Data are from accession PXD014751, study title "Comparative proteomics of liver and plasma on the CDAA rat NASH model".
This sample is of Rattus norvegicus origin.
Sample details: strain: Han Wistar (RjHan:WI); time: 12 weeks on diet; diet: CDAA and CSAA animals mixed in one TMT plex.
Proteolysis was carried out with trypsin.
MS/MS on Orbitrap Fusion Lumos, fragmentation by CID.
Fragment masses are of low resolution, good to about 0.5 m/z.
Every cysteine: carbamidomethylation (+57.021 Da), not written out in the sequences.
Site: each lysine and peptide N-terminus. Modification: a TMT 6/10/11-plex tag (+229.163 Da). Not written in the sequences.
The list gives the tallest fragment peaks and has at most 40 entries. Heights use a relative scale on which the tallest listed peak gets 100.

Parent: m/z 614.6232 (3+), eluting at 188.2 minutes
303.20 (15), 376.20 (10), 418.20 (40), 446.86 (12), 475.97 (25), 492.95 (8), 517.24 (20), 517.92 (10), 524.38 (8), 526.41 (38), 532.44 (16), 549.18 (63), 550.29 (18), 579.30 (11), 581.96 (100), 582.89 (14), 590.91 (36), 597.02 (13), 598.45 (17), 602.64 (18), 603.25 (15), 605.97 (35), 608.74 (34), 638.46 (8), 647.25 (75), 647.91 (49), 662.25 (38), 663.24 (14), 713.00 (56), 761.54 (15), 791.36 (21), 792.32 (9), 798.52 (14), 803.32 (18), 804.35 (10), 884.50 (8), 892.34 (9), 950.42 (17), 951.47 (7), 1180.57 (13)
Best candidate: MSPEEFTEIMN[+0.9840]QR
Match probability: 0.85
Could also be: MSPEEFTEIMNQ[+0.9840]R, 0.10
Modified residues: deamidation on N11; Theoretical neutral mass: 1840.8538 Da; Precursor mass error: -3.3 ppm; Source protein: Hydroxymethylglutaryl-CoA synthase, mitochondrial (Hmgcs2, P22791); Position in protein: 455-467; Protein's organism: Rattus norvegicus; Order taken from the database: M1-E5, Q12-R13
Assigned peaks, assuming the first:
| m/z | ion |
|---|---|
| 581.96 | b8-H2O++ |
| 647.25 | b9++ |
| 549.18 | y4 |
| 713.00 | b10++ |
| 418.20 | y3 |
| 662.25 | y5 |
| 526.41 | b7++ |
| 590.91 | b8++ |
| 608.74 | precursor-H2O+++ |
| 475.97 | b6++ |
| 791.36 | y6 |
| 517.24 | a3 or b7-H2O++ |
| 803.32 | b5 |
| 550.29 | y4 13C |
| 950.42 | b6 |
| 303.20 | y2 |
| 761.54 | b11-H2O++ |
| 663.24 | y5 13C |
| 1180.57 | b8 |
| 446.86 | y7++ |
| 804.35 | b5 13C |
| 892.34 | y7 |
| 792.32 | y6 13C |
| 638.46 | b9-H2O++ |
| 951.47 | b6 13C |